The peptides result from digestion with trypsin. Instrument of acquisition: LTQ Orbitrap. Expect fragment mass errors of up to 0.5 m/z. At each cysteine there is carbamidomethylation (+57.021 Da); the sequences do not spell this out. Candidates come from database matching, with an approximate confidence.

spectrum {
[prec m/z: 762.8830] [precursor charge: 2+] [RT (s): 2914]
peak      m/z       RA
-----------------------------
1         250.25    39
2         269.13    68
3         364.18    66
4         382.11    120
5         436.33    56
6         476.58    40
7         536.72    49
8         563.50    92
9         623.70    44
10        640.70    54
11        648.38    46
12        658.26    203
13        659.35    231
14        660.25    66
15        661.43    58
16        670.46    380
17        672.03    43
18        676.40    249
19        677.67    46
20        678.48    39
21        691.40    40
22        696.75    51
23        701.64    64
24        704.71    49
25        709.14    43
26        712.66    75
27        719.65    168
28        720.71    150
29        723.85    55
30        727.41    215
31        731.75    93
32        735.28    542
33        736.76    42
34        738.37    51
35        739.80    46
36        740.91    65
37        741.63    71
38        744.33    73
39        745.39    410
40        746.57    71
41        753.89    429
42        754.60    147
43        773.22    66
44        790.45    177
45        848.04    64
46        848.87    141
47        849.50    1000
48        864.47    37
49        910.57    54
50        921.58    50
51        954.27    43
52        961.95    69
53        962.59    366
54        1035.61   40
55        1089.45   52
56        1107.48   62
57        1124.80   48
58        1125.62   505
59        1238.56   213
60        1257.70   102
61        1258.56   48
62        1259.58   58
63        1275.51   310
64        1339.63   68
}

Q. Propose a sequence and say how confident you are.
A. NATLYLNPSDGEPK[+6.0201] 0.99

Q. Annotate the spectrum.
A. [(250.25, "y2"), (269.13, "b3-H2O"), (382.11, "b4-H2O"), (436.33, "y4"), (563.50, "b5 or y10^2"), (648.38, "a6"), (658.26, "b6-H2O"), (659.35, "b6-NH3"), (660.25, "b6-NH3 iso1"), (670.46, "y12^2"), (676.40, "b6"), (735.28, "y7"), (753.89, "parent-H2O^2"), (790.45, "b7"), (849.50, "y8"), (962.59, "y9"), (1089.45, "b10"), (1107.48, "y10-H2O"), (1125.62, "y10"), (1238.56, "y11"), (1257.70, "b12-H2O"), (1275.51, "b12"), (1339.63, "y12")]

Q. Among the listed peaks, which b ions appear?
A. b6, b7, b10 and b12.

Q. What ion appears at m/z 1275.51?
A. Peak at m/z 1275.51, assigned b12: the first 12 residues (NATLYLNPSDGE), charge 1+.